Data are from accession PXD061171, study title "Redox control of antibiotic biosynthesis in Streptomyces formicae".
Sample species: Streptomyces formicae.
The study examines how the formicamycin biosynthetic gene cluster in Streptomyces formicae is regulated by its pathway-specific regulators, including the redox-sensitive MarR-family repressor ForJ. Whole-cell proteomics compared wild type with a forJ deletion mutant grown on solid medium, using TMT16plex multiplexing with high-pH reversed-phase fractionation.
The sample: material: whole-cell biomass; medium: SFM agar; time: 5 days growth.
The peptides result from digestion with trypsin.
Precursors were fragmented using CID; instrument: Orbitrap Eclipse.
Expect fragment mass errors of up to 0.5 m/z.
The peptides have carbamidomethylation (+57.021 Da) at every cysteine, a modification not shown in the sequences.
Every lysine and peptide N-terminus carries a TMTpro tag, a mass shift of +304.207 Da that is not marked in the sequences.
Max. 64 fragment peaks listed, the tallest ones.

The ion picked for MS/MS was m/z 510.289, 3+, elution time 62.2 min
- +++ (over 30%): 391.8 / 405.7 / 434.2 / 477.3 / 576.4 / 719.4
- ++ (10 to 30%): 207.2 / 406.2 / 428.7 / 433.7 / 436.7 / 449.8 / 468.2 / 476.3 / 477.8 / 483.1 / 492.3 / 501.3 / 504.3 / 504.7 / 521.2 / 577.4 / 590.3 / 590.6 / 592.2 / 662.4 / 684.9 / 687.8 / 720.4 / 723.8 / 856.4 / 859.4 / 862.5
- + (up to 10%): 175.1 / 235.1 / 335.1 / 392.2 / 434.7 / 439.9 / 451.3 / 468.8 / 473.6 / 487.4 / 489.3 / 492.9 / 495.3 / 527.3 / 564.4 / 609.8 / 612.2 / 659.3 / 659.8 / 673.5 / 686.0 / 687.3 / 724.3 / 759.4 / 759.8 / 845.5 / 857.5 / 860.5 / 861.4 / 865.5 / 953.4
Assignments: 175.1 y1 +R, 476.3 y4 +STL, 662.4 y5 +W, 719.4 y6 +G, 856.4 y7 +H, 428.7 y7²⁺, 953.4 y8 +P, 392.2 b1 +S, 576.4 b3 +LA, 673.5 b4 +P, 405.7 b5²⁺ +H, 434.2 b6²⁺ +G, 527.3 b7²⁺ +W, 477.3 y8²⁺ or a2, 577.4 b3+i, 720.4 y6+i, 857.5 y7+i
Best match: SLAPHGWSTLR
Confidence in the match: confident, 99%
Competing matches: none close
Calculated monoisotopic mass: 1527.8483 Da | Matched intensity: 48% | Cleavages seen: 7 of 10 | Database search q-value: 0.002 | Source protein: Neopullulanase / Maltodextrin glucosidase (KY5_2221c, A0A291Q692) | Protein's organism: Streptomyces formicae | Precursor neutral mass: 1527.845 Da | Peptide ends: one end was not made by the enzyme